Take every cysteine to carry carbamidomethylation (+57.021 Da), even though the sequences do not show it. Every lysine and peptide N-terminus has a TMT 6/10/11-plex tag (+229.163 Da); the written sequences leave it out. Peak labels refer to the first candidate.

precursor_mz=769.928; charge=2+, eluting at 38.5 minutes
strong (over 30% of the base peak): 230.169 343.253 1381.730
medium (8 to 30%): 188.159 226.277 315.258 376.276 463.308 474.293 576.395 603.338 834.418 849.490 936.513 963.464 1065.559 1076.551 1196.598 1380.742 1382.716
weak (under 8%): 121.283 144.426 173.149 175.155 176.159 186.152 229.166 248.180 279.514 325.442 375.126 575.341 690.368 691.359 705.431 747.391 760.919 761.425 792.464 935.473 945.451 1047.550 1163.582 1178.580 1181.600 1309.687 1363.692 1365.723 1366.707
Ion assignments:
376.28 y1
463.31 y2
576.40 y3
705.43 y4
792.46 y5
849.49 y6
936.51 y7
1065.56 y8
1196.60 y9
343.25 b1
474.29 b2
603.34 b3
690.37 b4
747.39 b5
834.42 b6
963.46 b7
1076.55 b8
1163.58 b9
1047.55 y8-H2O
1178.58 y9-H2O
945.45 b7-H2O
315.26 a1
575.34 a3
935.47 a7
760.92 parent-H2O++
230.17 whole tag
761.43 parent-H2O++ 13C
Candidates:
#1 IMESGSELSK, very strong
Modifications: only the fixed ones
Formula: C60[13C]8H117N13[15N]2O22S
Bonds covered: 9 of 9
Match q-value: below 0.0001
From protein: CCR4-NOT transcription complex subunit 9 (CNOT9, Q92600)
Precursor neutral mass: 1537.841 Da

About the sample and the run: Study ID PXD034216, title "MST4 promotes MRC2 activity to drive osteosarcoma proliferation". This sample is of Homo sapiens origin. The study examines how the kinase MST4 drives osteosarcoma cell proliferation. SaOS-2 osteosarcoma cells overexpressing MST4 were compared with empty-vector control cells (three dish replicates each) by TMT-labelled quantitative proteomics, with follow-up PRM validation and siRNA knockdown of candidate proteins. Sample conditions: strain: SaOS-2; material: osteosarcoma cells; tmt mix: MST4 overexpression and empty vector control, three replicates each. Digestion of the proteins employed trypsin. Instrument = Orbitrap Fusion; fragmentation = HCD.